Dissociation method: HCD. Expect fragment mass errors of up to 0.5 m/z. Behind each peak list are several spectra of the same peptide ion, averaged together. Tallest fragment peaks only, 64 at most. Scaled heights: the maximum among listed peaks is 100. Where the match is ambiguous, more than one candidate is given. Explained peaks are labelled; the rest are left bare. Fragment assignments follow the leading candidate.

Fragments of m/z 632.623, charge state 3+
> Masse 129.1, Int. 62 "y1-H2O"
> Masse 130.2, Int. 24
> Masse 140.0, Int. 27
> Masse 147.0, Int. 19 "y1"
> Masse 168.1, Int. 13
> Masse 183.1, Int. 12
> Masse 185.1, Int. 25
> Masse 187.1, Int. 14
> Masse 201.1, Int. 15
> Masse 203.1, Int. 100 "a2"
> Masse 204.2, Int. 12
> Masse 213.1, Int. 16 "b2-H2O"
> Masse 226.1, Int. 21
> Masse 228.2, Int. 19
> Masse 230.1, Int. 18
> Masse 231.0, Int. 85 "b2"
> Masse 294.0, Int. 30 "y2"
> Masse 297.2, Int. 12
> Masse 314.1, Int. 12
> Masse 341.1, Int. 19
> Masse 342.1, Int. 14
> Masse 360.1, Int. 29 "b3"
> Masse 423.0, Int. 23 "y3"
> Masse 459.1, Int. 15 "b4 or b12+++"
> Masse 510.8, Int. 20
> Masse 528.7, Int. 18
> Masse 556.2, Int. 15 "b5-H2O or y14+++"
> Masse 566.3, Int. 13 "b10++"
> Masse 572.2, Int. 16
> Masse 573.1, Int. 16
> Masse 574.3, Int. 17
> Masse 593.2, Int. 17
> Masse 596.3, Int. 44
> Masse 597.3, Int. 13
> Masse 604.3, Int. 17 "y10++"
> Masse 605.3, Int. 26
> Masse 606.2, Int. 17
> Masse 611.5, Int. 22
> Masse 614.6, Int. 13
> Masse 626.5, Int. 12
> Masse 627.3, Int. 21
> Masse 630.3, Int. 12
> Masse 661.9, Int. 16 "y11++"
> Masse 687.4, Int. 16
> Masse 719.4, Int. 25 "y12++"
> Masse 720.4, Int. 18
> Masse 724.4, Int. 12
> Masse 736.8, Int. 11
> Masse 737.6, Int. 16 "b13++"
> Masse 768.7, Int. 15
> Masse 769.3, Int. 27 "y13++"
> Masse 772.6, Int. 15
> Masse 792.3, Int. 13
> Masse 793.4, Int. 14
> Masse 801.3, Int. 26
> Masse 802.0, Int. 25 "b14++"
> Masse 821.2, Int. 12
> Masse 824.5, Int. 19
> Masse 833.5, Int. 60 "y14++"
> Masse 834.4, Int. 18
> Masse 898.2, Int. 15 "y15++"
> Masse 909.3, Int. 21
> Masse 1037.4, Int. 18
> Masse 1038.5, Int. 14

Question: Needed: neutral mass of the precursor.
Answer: Evaluating 3 × (m/z − 1.00728) gives 1894.847 Da.

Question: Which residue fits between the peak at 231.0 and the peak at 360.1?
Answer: The distance between the peaks is 129.1, which fits the residue mass of glutamate (E), 129.0.

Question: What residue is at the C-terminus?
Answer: K = lysine.

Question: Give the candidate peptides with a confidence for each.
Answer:
  TEEVDDKKDAENVEM(ox)K, 0.99

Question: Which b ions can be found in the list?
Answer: b2, b3, b10, b13 and b14.

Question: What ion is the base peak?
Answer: mz=203.1; ion=a2; description=the first 2 residues (TE), charge 1+, minus CO

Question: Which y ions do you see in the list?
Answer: y1, y2, y3, y10, y11, y12, y13, y14 and y15.

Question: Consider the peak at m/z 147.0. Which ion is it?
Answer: m/z 147.0 = y1; the last residue (K), charge 1+.